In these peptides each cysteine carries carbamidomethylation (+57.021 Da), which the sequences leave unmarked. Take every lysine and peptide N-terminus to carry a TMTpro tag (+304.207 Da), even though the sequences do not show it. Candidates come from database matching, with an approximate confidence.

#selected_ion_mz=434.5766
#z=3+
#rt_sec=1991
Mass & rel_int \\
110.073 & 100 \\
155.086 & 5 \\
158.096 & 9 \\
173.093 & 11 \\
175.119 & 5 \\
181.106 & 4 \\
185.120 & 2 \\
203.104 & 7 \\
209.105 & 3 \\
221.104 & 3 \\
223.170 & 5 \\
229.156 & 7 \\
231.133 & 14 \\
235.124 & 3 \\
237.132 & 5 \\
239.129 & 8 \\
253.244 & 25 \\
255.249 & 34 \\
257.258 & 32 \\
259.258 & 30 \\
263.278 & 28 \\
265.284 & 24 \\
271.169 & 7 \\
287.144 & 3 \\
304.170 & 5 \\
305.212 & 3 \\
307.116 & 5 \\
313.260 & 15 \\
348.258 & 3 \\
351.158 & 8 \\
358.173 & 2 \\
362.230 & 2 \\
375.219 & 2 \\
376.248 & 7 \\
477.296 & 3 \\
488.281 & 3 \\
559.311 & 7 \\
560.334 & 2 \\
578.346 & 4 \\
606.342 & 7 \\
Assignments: 175.12: y1 +R | 488.28: y4 +IAE | 559.31: y5 +A | 376.25: b1 +A | 477.30: b2 +T | 606.34: b3 +E | 358.17: y3-NH3 | 348.26: a1 | 578.35: a3 | 110.07: Imm-H | 305.21: tag ion
Call: ATEHAIAER
Est. probability: 0.99
Modifications: only the fixed ones; Theoretical neutral mass: 1300.7060 Da; Precursor error: +1.5 ppm; Intensity explained: 32%; Bonds covered: 6 of 8; Precursor neutral mass: 1300.708 Da; Residues whose order the peaks leave open: I6-E8

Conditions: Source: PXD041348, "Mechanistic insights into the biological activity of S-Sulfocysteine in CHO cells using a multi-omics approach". The material is from Cricetulus griseus. Recorded for this sample: run type: fraction series; strain: CHO-K1 GS; material: cells; extract: tryptic peptides, high pH reversed-phase fraction; fraction: fraction 1. Proteins were cut into peptides with trypsin. Which instrument? timsTOF Pro.